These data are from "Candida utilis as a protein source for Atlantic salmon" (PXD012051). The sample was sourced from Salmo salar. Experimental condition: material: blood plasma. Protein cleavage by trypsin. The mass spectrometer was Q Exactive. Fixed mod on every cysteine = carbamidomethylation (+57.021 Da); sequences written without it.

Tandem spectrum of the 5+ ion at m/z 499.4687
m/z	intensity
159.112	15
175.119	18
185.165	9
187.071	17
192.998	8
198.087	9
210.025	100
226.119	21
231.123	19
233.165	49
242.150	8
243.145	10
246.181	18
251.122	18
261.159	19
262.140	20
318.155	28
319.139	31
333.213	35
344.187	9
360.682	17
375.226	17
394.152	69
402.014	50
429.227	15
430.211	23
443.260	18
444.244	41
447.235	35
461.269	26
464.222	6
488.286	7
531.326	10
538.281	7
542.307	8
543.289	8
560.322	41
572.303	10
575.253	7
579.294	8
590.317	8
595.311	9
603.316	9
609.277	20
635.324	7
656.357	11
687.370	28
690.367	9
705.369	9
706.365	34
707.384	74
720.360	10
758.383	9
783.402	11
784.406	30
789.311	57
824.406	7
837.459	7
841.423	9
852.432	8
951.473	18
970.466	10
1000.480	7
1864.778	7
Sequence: KNGFLFIQTDKHIYTPEQSVK
Probability: 0.99
Mods: none
Molecular formula: C115H177N29O33
Mass error: +0.3 ppm
Explained intensity: 41%
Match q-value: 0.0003
Source protein: Complement C5 isoform X1 (c5, A0A1S3PRG9)
Organism: Salmo salar
Neutral mass: 2492.307 Da
Peak annotations:
707.384 → b6
560.322 → b5
444.244 → y4-17
447.235 → b4
333.213 → y3
706.365 → b12-18^2
319.139 → int NGF
687.370 → y6
461.269 → y4
430.211 → b4-17
226.119 → b2-17
246.181 → y2
443.260 → y4-18
951.473 → y8
429.227 → b4-18
656.357 → y11-18^2
243.145 → b2
572.303 → y5-18
690.367 → b6-17
344.187 → y6^2
590.317 → y5
543.289 → b5-17
542.307 → b5-18